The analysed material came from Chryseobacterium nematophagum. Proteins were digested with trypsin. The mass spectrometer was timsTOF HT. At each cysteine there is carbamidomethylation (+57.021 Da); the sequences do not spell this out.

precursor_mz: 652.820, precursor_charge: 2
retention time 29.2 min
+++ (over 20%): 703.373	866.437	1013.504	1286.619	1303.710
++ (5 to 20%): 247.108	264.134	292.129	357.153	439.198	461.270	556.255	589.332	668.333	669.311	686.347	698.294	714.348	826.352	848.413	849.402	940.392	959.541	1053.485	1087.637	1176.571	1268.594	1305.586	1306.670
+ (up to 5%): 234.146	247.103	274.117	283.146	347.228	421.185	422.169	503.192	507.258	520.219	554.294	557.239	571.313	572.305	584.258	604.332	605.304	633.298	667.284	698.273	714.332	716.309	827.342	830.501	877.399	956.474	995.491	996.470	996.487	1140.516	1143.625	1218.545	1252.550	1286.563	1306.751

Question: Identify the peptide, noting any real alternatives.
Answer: QYFYNQNLSK (high, 99%)

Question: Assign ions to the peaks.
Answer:
234.15	y2 +SK
347.23	y3 +L
461.27	y4 +N
589.33	y5 +Q
703.37	y6 +N
866.44	y7 +Y
1013.50	y8 +F
507.26	y8++
1176.57	y9 +Y
292.13	b2 +QY
439.20	b3 +F
716.31	b5 +YN
572.31	y5-NH3
686.35	y6-NH3
849.40	y7-NH3
995.49	y8-H2O
996.49	y8-NH3
274.12	b2-H2O
421.19	b3-H2O
422.17	b3-NH3
584.26	b4-H2O
698.29	b5-H2O
826.35	b6-H2O
827.34	b6-NH3
940.39	b7-H2O
1053.49	b8-H2O
1140.52	b9-H2O
264.13	a2
357.15	int(NQN)
520.22	int(YNQN)

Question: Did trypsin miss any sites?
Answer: There are none.

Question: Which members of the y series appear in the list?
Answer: y2, y3, y4, y5, y6, y7, y8 and y9.

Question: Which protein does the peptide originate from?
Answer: Outer membrane protein assembly factor BamD (bamD, A0A3M7TGE9), residues 56 to 65.

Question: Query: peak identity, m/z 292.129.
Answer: It is b2 at m/z 292.129: the first 2 residues (QY), charge 1+.